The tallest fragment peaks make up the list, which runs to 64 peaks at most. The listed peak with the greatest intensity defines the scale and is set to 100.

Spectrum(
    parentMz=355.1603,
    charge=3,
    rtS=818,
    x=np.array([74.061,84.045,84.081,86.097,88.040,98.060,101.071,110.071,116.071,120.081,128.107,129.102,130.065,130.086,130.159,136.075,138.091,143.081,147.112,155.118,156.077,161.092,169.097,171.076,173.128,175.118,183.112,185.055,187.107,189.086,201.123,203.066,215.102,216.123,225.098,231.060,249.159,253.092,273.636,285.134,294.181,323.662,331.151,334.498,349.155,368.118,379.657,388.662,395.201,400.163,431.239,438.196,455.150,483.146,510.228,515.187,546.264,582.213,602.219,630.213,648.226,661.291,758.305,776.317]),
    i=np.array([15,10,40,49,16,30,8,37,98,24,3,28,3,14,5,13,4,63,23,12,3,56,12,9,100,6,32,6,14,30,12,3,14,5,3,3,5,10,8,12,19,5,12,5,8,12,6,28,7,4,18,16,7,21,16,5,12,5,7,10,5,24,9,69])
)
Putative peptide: STVDDDHFK, 0.99
Monoisotopic mass: 1062.4618 Da | Protein match: Replication protein A 32 kDa subunit (RPA2, P15927) | Position in protein: 257-265 | Observed mass: 1062.459 Da
Peak assignments: 776.32 -> y6, 161.09 -> a2, 84.08 -> imm K-NH3, 110.07 -> imm H, 189.09 -> b2, 129.10 -> y1-H2O, 388.66 -> y6^2, 661.29 -> y5, 120.08 -> imm F, 147.11 -> y1, 483.15 -> internal-DDDH, 294.18 -> y2, 431.24 -> y3, 88.04 -> imm D, 438.20 -> y7^2, 74.06 -> y1^2, 130.09 -> y1-NH3, 331.15 -> y5^2, 368.12 -> internal-DDH, 546.26 -> y4, 758.31 -> y6-H2O, 171.08 -> b2-H2O, 349.16 -> precursor-H2O^3, 273.64 -> y4^2, 379.66 -> y6-H2O^2, 216.12 -> y3^2, 515.19 -> internal-DDHF, 400.16 -> internal-DHF

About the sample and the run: Sample species: Homo sapiens. Sample details: strain: K562; treatment: none (nuclear proteome); extract: nuclear extract, FASP digest; method: label-free, SAX fractionation; fraction: SAX pH 6. The experiment used HCD for fragmentation.